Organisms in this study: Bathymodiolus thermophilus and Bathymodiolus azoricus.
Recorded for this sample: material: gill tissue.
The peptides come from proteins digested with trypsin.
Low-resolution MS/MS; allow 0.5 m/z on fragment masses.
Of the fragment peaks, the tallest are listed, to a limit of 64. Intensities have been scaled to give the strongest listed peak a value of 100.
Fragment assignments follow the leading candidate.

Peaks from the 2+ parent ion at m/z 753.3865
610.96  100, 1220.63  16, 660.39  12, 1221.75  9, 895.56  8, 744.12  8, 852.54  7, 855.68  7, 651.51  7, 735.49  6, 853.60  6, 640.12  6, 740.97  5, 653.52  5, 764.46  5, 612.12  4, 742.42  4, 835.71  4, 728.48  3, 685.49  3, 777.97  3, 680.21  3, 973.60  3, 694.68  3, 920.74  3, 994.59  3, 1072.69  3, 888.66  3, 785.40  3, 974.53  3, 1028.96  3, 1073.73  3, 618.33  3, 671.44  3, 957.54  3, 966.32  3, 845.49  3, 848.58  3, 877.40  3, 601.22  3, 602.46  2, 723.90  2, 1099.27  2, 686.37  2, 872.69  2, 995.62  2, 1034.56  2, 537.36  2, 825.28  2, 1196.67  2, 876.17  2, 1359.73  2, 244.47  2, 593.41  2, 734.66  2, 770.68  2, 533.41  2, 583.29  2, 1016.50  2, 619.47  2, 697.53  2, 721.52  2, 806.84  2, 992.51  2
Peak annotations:
- y4, 537.36
- y6, 764.46
- y7, 895.56
- y8, 994.59
- y10, 1220.63
- y10++, 610.96
- y11++, 660.39
- b7, 742.42
- b8, 855.68
- b11, 1196.67
- b12, 1359.73
- b6-H2O, 593.41
- y8 iso1, 995.62
- y10 iso1, 1221.75
Candidates, best first:
  GEVPEVMLNNLYK - 99%
Modified residues: none | Elemental formula: C67H108N16O21S | Error: -0.7 ppm | Share of listed intensity explained: 52% | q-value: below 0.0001 | Order taken from the database: G1-E2, P4-E5, N10-L11